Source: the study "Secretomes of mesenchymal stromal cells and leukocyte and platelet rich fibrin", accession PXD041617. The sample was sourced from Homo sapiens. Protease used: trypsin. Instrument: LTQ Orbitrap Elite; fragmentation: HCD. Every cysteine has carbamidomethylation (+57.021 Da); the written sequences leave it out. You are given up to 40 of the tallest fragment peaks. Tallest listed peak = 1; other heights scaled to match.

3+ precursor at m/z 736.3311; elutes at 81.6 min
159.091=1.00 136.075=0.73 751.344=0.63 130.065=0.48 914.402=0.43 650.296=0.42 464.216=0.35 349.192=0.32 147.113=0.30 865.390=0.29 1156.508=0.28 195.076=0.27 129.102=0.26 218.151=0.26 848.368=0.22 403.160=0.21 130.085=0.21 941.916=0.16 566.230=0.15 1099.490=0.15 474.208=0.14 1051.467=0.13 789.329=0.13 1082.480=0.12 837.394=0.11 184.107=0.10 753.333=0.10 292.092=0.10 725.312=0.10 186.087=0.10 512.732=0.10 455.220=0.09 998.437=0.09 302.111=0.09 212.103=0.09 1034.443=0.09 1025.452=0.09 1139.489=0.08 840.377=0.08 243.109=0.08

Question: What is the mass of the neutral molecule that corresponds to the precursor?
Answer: 2205.971 Da = 3 × (m/z − 1.00728).

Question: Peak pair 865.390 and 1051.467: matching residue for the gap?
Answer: It works out to 186.077, which fits tryptophan (W) (residue mass 186.079).

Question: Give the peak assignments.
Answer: y1-H2O+ 129.102, y1-NH3+ 130.085, imm Y 136.075, y1+ 147.113, imm W 159.091, a2+ 184.107, internal GQ 186.087, b2-NH3+ 195.076, b2+ 212.103, y2+ 218.151, internal GGQ 243.109, internal WD 302.111, y3+ 349.192, internal TWD 403.160, y4+ 464.216, y8-H2O++ 512.732, y5+ 650.296, y6+ 751.344, y12++ 753.333, b7-NH3+ 848.368, b7+ 865.390, y7+ 914.402, y16++ 998.437, y8-NH3+ 1025.452, b8-NH3+ 1034.443, b8+ 1051.467, y9-NH3+ 1082.480, y9+ 1099.490, y10-NH3+ 1139.489, y10+ 1156.508

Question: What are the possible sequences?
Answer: NPNGRYYWGGQYTWDMAK (very strong, 99%)

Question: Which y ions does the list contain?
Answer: y1, y2, y3, y4, y5, y6, y7, y9, y10, y12 and y16.

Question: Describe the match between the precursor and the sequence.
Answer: The expected m/z is 736.3303, making the error +1.1 ppm.